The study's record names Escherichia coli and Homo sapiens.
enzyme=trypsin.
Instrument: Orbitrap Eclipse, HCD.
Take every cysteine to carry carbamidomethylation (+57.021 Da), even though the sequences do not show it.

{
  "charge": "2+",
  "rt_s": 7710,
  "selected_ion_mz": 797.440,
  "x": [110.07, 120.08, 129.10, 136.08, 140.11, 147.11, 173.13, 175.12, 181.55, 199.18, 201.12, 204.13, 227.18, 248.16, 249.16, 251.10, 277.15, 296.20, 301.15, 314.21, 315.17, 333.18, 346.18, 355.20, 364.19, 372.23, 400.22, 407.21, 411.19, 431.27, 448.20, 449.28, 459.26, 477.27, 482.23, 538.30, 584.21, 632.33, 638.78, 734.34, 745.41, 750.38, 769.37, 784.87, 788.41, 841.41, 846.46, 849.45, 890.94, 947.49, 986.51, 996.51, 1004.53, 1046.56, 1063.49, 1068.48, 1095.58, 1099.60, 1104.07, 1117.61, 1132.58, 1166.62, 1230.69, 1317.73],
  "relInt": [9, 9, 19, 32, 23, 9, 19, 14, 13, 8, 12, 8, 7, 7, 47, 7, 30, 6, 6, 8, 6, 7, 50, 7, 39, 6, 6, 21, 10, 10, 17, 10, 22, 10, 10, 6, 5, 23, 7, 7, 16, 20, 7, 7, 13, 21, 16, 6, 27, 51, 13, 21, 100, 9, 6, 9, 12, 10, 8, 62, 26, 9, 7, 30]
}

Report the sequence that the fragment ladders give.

With a charge of 2+, the precursor at m/z 797.440 amounts to 1592.865 Da as a neutral molecule.

Beginning at water plus a proton (19.018), read the y ions from the C-terminus:
y1 147.11: +128.09 = K
y2 204.13: +57.02 = G
y3 333.18: +129.05 = E
y4 448.20: +115.02 = D
y? 632.33: +184.13 = tentatively A + L/I, order unknown
y? 745.41: +113.08 = L/I
y? 846.46: +101.05 = T
y? 1004.53: +158.07 = tentatively A + S, or G + T, order unknown
y? 1117.61: +113.08 = L/I
y? 1230.69: +113.08 = L/I
y? 1317.73: +87.04 = S
From the last y ion up to MH+: 276.14 = tentatively L/I + Y, order unknown

b series, N-terminal end first, starting from the mass of a proton (1.007):
b2 277.15: +276.14 = tentatively L/I + Y, order unknown
b3 364.19: +87.04 = S
b4 477.27: +113.08 = L/I

Partial sequence: [gap 276.14]SLL[gap 158.07]TL[gap 184.13]DEGK. Leu and Ile weigh the same, so both are written L.

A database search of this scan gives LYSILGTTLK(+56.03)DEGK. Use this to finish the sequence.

LY weighs 276.147, for the gap of 276.14.
GT weighs 158.069, for the gap of 158.07.
K(+56.03) weighs 184.121, for the gap of 184.13.
Whole peptide: calculated 1592.866 Da, measured 1592.865.

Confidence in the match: 90%
Marked peaks: [(129.10, "y1-H2O"), (136.08, "Y immonium"), (147.11, "y1"), (173.13, "internal-SI-CO"), (199.18, "internal-IL-CO"), (201.12, "internal-SI"), (204.13, "y2"), (227.18, "internal-IL"), (249.16, "a2"), (251.10, "internal-YS"), (277.15, "b2"), (296.20, "internal-SIL-H2O"), (314.21, "internal-SIL"), (315.17, "y3-H2O"), (333.18, "y3"), (346.18, "b3-H2O"), (364.19, "b3"), (448.20, "y4"), (449.28, "a4"), (459.26, "b4-H2O"), (477.27, "b4"), (632.33, "y5"), (745.41, "y6"), (846.46, "y7"), (986.51, "y9-H2O"), (1004.53, "y9"), (1099.60, "y10-H2O"), (1117.61, "y10"), (1230.69, "y11"), (1317.73, "y12")]